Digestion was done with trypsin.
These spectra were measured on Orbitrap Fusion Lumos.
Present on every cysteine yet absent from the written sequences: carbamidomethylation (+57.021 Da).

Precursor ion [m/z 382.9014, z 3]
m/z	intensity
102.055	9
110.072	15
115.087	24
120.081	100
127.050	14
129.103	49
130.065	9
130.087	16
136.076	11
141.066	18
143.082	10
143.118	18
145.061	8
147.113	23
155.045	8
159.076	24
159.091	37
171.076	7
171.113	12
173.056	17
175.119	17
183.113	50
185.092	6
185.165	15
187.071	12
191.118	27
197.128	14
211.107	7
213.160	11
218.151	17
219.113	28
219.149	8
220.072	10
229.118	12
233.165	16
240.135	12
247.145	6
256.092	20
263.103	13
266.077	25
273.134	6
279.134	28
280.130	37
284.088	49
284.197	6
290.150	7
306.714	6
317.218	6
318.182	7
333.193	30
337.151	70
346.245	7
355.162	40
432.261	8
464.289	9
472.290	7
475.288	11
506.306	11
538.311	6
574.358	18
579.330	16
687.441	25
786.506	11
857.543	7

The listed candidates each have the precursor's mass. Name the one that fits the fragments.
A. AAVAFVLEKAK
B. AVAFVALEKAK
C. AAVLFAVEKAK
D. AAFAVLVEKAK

Final answer: D, AAFAVLVEKAK. A count of matched b and y ions gives 6 for A, 5 for B, 6 for C and 10 for D.

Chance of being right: 99%
Fragment matches: 102.055 [Imm-E] | 115.087 [a2] | 120.081 [Imm-F] | 129.103 [y1-H2O] | 130.087 [y1-NH3] | 143.082 [b2] | 147.113 [y1] | 218.151 [y2] | 284.197 [int. AVL] | 290.150 [b3] | 318.182 [int. FAV] | 346.245 [y3] | 475.288 [y4] | 574.358 [y5] | 687.441 [y6] | 786.506 [y7] | 857.543 [y8]